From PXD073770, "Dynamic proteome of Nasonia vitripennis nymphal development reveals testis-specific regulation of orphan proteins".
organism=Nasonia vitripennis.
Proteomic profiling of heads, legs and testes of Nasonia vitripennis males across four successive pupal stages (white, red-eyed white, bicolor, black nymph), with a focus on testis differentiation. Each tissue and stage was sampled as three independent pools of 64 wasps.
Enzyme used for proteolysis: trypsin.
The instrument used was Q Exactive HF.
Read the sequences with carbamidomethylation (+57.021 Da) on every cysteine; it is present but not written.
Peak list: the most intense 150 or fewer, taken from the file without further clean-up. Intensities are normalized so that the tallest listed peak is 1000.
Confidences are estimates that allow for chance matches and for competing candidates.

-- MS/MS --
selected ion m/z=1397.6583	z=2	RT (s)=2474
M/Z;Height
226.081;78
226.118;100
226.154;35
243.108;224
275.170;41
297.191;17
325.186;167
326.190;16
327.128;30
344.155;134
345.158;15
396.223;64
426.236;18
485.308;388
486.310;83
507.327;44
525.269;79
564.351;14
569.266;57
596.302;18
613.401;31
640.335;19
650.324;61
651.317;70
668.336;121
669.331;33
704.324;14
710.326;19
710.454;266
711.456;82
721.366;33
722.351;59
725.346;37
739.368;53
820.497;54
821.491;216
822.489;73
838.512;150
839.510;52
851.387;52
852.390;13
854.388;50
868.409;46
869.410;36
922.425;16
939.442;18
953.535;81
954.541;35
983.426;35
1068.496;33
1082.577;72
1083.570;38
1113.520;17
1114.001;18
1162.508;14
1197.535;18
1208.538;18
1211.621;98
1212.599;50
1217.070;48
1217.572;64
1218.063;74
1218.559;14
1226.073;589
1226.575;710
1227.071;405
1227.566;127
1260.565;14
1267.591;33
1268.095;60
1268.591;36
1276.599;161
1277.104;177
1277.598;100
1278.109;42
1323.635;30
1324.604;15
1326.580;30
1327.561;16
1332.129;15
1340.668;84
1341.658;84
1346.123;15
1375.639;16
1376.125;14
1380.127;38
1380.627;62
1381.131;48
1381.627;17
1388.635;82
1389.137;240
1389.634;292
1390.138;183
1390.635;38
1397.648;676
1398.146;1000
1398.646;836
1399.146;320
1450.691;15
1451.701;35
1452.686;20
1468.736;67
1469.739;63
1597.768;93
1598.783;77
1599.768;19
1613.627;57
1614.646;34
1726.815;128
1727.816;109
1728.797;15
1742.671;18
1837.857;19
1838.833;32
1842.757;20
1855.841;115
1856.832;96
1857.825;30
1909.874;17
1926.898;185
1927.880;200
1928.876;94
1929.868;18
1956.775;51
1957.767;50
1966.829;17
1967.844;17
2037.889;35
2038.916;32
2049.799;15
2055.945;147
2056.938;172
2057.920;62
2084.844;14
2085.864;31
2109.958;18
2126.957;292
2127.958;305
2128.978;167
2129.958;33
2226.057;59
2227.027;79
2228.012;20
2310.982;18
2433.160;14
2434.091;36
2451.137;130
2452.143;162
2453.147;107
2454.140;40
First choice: NQTPQVAEAEEEQEEEDQPKPLAGK - 0.99
Modifications: none; Chemical formula: C116H184N32O48; Calculated mass: 2793.2941 Da; Cleavages seen: 20 of 24; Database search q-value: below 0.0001
Annotation:
b2-NH3	226.081
internal PQ	226.118
internal PK	226.154
b2	243.108
y3	275.170
internal PQV	325.186
internal PQV+i	326.190
b3-NH3	327.128
b3	344.155
b3+i	345.158
internal PQVA	396.223
internal TPQV	426.236
y5	485.308
y5+i	486.310
internal PKPLA	507.327
internal PQVAE	525.269
internal PKPLAG	564.351
b5	569.266
internal PQVAEA	596.302
y6	613.401
a6	640.335
b6-H2O	650.324
b6-NH3	651.317
b6	668.336
y7	710.454
y7+i	711.456
b7-H2O	721.366
b7-NH3	722.351
b7	739.368
y8-NH3	821.491
y8-NH3+i	822.489
y8	838.512
y8+i	839.510
b8-NH3	851.387
b8-NH3+i	852.390
b8	868.409
b8+i	869.410
b9-NH3	922.425
b9	939.442
y9	953.535
y9+i	954.541
b10	1068.496
y10	1082.577
y20^2	1113.520
b11	1197.535
y11	1211.621
y22-H2O^2	1217.070
y22-H2O^2+i	1217.572
y22-H2O^2+2i	1218.063
y22-H2O^2+3i	1218.559
y22^2	1226.073
y22^2+i	1226.575
y22^2+2i	1227.071
y22^2+3i	1227.566
b22^2	1260.565
y23-H2O^2	1267.591
y23-NH3^2	1268.095
y23-NH3^2+i	1268.591
y23^2	1276.599
y23^2+i	1277.104
y23^2+2i	1277.598
y23^2+3i	1278.109
y12-NH3	1323.635
b24^2	1324.604
b12	1326.580
y24-NH3^2	1332.129
y12	1340.668
precursor-H2O^2	1388.635
precursor-NH3^2	1389.137
precursor-NH3^2+i	1389.634
precursor-NH3^2+2i	1390.138
precursor-NH3^2+3i	1390.635
precursor^2	1397.648
precursor^2+i	1398.146
precursor^2+2i	1398.646
precursor^2+3i	1399.146
y13-H2O	1450.691
y13-NH3	1451.701
y13	1468.736
y13+i	1469.739
y14	1597.768
y14+i	1598.783
y15	1726.815
y15+i	1727.816
y16-H2O	1837.857
y16-NH3	1838.833
y16	1855.841
y16+i	1856.832
y16+2i	1857.825
y17-NH3	1909.874
y17	1926.898
b17	1956.775
b17+i	1957.767
y18-H2O	2037.889
y18	2055.945
y18+i	2056.938
b18	2084.844
b18+i	2085.864
y19-NH3	2109.958
y19	2126.957
y19+i	2127.958
y19+2i	2128.978
y20	2226.057
y22-H2O	2433.160
y22-NH3	2434.091
y22	2451.137
y22+i	2452.143
y22+2i	2453.147
y22+3i	2454.140